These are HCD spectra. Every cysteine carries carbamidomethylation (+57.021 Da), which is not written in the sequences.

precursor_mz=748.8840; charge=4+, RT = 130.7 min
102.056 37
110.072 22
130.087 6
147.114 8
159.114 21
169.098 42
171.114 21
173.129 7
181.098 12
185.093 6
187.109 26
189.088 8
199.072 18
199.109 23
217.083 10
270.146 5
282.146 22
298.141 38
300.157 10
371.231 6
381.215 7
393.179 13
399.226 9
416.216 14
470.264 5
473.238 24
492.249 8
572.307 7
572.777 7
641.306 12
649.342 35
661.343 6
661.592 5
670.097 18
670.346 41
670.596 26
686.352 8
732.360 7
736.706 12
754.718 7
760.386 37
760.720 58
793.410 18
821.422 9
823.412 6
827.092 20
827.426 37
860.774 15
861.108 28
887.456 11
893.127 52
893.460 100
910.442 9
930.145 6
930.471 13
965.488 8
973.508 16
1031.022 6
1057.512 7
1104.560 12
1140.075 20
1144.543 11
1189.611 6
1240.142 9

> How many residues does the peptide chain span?
The peptide is 29 residues long.

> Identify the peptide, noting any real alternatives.
VSEPTTVAFDVRPGGVVHSFSHNVGPGDK
ID confidence: confident

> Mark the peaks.
y1 +K: 147.114
y4 +PGD: 416.216
y5 +G: 473.238
y6 +V: 572.307
y7 +N: 686.352
y8 +H: 823.412
y9 +S: 910.442
y10 +F: 1057.512
y11 +S: 1144.543
y11²⁺: 572.777
y12²⁺ +H: 641.306
y19²⁺: 973.508
y19³⁺: 649.342
y20²⁺ +D: 1031.022
y21²⁺ +F: 1104.560
y21³⁺: 736.706
y22²⁺ +A: 1140.075
y22³⁺: 760.386
y23²⁺ +V: 1189.611
y23³⁺: 793.410
y24²⁺ +T: 1240.142
y24³⁺: 827.092
y25³⁺ +T: 860.774
y26³⁺ +P: 893.127
y26⁴⁺: 670.097
b2 +VS: 187.109
y1-NH3: 130.087
b2-H2O: 169.098
b3-H2O: 298.141
a2: 159.114
internal VA: 171.114
internal PT-H2O: 181.098
internal SE-CO: 189.088
internal SE-H2O: 199.072
internal PT: 199.109
internal SE: 217.083
internal PTT-H2O: 282.146
internal PTT: 300.157
internal PTTV: 399.226
internal PTTVA: 470.264
imm E: 102.056
imm H: 110.072
y26⁴⁺+i: 670.346
y26⁴⁺+2i: 670.596
y22³⁺+i: 760.720
y24³⁺+i: 827.426
y25³⁺+i: 861.108
y26³⁺+i: 893.460